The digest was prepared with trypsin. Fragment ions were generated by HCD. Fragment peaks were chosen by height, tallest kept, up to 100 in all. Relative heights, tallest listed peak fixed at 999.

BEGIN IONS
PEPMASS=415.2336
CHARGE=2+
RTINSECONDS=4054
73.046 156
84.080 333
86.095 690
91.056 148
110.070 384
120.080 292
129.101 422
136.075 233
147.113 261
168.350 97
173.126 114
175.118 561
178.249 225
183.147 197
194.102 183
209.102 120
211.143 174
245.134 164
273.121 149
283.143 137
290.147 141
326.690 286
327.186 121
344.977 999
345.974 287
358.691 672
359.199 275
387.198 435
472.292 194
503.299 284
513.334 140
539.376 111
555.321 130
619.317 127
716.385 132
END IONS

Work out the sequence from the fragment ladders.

Precursor (2+) at m/z 415.2336: neutral mass 828.453 Da.

From the C-terminus, the y series, with water plus one proton (19.018) as its origin:
y1 175.118: +156.100 = R
y3 359.199: +184.081 = a gap that fits P + S (order open)
y4 472.292: +113.093 = L/I
y5 619.317: +147.025 = M(+15.99)
y6 716.385: +97.068 = P
The whole peptide (MH+) lies 113.07 above the last y ion, matching L/I

Reading, N- to C-terminus: LPM(ox)L[184.081 Da]R (unresolved stretches are given as masses). L is written for L/I.

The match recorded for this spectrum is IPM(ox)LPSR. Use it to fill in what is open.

The gap of 184.081 is PS, calculated 184.085.
The whole peptide comes to 828.453 Da, against 828.453 measured.

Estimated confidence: very high
Peak annotations: imm. L/I 86.10, y1 175.12, a2 183.15, b2 211.14, y6-CH4SO^2 326.69, y6^2 358.69, y3 359.20, y4 472.29, y5-CH4SO 555.32, y5 619.32, y6 716.39